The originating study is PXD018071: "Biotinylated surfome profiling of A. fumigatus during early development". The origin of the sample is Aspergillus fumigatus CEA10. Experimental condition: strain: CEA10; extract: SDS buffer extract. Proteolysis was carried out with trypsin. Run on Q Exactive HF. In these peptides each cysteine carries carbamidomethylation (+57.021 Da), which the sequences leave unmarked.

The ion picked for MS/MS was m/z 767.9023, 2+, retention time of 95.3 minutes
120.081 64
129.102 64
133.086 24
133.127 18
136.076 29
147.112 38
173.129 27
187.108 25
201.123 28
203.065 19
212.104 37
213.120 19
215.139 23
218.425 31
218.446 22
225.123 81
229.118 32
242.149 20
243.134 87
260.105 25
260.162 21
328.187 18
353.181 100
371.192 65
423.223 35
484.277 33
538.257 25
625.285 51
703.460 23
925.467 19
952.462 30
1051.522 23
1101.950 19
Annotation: [(120.081, "imm F"), (129.102, "y(1)-H2O"), (147.112, "y(1)"), (187.108, "VS internal"), (201.123, "VE-CO internal"), (203.065, "SD internal"), (215.139, "a(2)"), (225.123, "b(2)-H2O"), (229.118, "VE internal"), (242.149, "QI internal"), (243.134, "b(2)"), (328.187, "VEV internal"), (353.181, "b(3)-H2O"), (371.192, "b(3)"), (423.223, "y(3)"), (484.277, "b(4)"), (538.257, "y(4)"), (625.285, "y(5)"), (952.462, "y(8)"), (1051.522, "y(9)")]
Leading candidate: [Formyl]-ITQIVEVVSDFEK
Match confidence: fairly high
Other possibilities: none found
Elemental formula: C69H111N15O24
Precursor error: -1.7 ppm
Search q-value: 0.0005
From protein: ATP-dependent RNA helicase dbp2 (dbp2, Q4X195)
Location: 340-352
Species: Aspergillus fumigatus
Order not shown by the fragments: I1-T2, E6-V8, F11-E12